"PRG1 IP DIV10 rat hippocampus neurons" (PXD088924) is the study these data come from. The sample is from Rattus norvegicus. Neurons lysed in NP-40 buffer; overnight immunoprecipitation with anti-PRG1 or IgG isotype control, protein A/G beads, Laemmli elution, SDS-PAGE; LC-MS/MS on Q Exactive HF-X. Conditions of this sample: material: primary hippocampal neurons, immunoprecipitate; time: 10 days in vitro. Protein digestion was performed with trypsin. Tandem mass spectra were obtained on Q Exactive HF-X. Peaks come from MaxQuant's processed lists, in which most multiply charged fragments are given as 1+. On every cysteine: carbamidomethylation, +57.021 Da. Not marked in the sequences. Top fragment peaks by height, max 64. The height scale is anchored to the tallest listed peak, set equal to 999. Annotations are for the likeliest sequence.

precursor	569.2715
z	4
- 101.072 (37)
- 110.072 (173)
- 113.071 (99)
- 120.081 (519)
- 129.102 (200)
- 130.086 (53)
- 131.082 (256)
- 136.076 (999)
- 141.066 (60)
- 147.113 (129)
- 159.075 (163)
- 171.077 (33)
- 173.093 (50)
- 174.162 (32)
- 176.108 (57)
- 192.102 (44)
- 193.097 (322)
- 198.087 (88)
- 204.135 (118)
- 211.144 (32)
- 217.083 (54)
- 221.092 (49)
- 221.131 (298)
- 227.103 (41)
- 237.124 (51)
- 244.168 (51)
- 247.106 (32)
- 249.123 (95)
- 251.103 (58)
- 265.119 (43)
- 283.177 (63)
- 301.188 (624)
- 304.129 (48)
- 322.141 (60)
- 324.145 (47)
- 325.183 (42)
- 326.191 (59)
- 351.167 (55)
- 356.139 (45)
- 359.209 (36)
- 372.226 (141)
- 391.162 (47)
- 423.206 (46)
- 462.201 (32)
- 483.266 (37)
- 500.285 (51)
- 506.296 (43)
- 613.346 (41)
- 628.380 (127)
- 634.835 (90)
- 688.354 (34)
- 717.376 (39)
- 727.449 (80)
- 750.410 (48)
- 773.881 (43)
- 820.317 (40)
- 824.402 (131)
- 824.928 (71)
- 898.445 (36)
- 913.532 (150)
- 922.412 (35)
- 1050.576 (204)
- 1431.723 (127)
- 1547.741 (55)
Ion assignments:
y1 147.113
y2 204.135
y3 301.188
y4 372.226
y5 500.285
y6 628.380
y7 727.449
y8 913.532
y11^2 634.835
y12 1431.723
y13^2 773.881
y14^2 824.402
b2 159.075
y1-18 129.102
y1-17 130.086
y3-18 283.177
b2-18 141.066
b3-18 198.087
b5-18 462.201
a2 131.082
internal-GY-28 193.097
internal-TD 217.083
internal-GY 221.092
internal-TF-28 221.131
internal-YT-28 237.124
internal-YT-18 247.106
internal-TF 249.123
internal-YT 265.119
internal-GYT-18 304.129
internal-GYT 322.141
internal-HW 324.145
internal-AM[+15.9949]H 356.139
Imm-Q 101.072
Imm-H 110.072
Imm-F 120.081
Imm-Y 136.076
Sequence: ASGYTFTDYAM[+15.9949]HWVKQAPGK
Est. probability: 0.99
Formula: C104H148N26O30S | Precursor mass error: -0.3 ppm | Backbone bonds with an ion: 13 of 19 | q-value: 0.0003 | Neutral mass: 2273.057 Da